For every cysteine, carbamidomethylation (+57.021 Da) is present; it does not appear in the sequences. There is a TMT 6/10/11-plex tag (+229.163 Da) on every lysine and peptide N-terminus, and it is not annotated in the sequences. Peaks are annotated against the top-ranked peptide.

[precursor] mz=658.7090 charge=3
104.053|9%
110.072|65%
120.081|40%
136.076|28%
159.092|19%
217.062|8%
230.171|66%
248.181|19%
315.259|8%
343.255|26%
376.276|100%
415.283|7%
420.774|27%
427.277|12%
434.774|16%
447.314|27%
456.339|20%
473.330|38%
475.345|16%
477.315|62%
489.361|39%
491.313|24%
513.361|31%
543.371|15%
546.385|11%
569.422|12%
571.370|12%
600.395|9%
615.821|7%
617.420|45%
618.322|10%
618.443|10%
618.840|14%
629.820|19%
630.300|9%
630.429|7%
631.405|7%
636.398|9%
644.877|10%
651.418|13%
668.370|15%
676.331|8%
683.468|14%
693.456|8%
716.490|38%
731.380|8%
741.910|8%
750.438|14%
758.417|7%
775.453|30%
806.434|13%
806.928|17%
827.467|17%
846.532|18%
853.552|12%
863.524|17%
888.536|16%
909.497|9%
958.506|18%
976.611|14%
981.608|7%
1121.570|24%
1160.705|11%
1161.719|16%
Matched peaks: 376.276 = y1 +K; 489.361 = y2 +L; 617.420 = y3 +Q; 716.490 = y4 +V; 853.552 = y5 +H; 427.277 = y5²⁺; 731.380 = y10²⁺; 513.361 = b3 +GLL; 827.467 = b6 +PGC; 958.506 = b7 +M; 1121.570 = b8 +Y; 629.820 = b9²⁺ +H; 600.395 = y3-NH3; 104.053 = M immonium; 110.072 = H immonium; 136.076 = Y immonium; 230.171 = cleaved tag
Proposed sequence: GLLPGCMYHVQLK
Estimated confidence: secure
Could also be: -
Chemical formula: C84[13C]8H150N20[15N]2O21S2; Calculated monoisotopic mass: 1973.0996 Da; Mass error: +2.8 ppm; Explained intensity: 42%; Cleavages seen: 8 of 12; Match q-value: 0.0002; Species: Rattus norvegicus; Precursor neutral mass: 1973.105 Da

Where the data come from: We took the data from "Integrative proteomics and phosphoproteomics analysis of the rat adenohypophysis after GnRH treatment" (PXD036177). This one is from Rattus norvegicus. Sample details: material: adenohypophysis; multiplexed conditions: negative control and GnRH (gonadorelin) treated. Proteins were proteolysed with trypsin. Mass spectrometer Q Exactive HF, fragmentation HCD.